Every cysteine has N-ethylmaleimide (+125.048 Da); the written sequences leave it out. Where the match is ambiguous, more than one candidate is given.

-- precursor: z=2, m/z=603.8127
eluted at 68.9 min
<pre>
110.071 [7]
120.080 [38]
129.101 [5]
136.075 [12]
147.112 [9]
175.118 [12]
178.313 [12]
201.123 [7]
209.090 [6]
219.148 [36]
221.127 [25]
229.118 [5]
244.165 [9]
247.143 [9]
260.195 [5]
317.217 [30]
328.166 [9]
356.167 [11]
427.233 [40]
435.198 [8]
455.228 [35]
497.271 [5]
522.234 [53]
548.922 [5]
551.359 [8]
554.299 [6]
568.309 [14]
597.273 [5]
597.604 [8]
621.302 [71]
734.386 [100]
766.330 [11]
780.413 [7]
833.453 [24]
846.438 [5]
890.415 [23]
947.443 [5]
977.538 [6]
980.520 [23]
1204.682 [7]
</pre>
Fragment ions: 175.12 [y1] | 435.20 [y3] | 522.23 [y4] | 621.30 [y5] | 734.39 [y6] | 833.45 [y7] | 980.52 [y8] | 209.09 [b2-H2O] | 455.23 [b4-H2O] | 568.31 [b5-H2O] | 219.15 [int(FV-CO)] | 247.14 [int(FV)] | 120.08 [immonium F]
Interpretation: EPFVLVSMER, 0.99
Calculated monoisotopic mass: 1205.6114 Da | Intensity explained: 60% | Bond coverage: 7 of 9 | Measured neutral mass: 1205.611 Da | Stretches of unproven order: E1-P2, M8-E9

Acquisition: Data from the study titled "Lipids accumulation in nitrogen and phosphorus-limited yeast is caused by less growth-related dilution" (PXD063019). Species in the dataset: Yarrowia lipolytica and Rhodotorula toruloides. Recorded for this sample: strain: IFO0880; material: cells; method: label-free data-dependent acquisition, Orbitrap Fusion Lumos. The protein sample was treated with trypsin for digestion. MS/MS fragmentation: HCD.